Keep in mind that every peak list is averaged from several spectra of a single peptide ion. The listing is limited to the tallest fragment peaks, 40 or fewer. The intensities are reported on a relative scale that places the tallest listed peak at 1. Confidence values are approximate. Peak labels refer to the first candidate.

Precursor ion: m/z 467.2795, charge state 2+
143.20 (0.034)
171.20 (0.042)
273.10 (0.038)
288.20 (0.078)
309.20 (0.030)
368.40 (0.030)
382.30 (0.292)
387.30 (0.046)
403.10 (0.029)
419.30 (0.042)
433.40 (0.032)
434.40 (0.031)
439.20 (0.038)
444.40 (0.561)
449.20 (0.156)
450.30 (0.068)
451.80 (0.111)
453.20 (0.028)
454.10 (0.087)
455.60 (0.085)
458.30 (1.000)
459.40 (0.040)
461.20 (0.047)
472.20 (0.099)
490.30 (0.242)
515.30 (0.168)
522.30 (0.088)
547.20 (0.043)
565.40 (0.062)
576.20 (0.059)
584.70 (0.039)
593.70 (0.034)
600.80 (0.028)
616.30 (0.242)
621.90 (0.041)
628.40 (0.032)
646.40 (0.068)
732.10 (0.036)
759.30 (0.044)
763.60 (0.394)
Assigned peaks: 143.20 = a2; 171.20 = b2; 288.20 = y2; 382.30 = y7²⁺; 387.30 = y3; 419.30 = b4; 444.40 = y4; 458.30 = prec-H2O²⁺; 472.20 = b5-H2O; 490.30 = b5; 515.30 = y5; 547.20 = b6; 616.30 = y6; 628.40 = b7-H2O; 646.40 = b7; 759.30 = b8; 763.60 = y7
Leading candidate: GIFTAGVIR 99%
Modified residues: none
Monoisotopic mass: 932.5444 Da
Backbone bonds with an ion: 7 of 8
Protein's organism: Schizosaccharomyces pombe
Stretches of unproven order: G1-I2

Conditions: Sampled organism(s): Schizosaccharomyces pombe. The spectra were recorded with CID fragmentation. Fragments were measured at unit resolution, so match them within 0.5 m/z.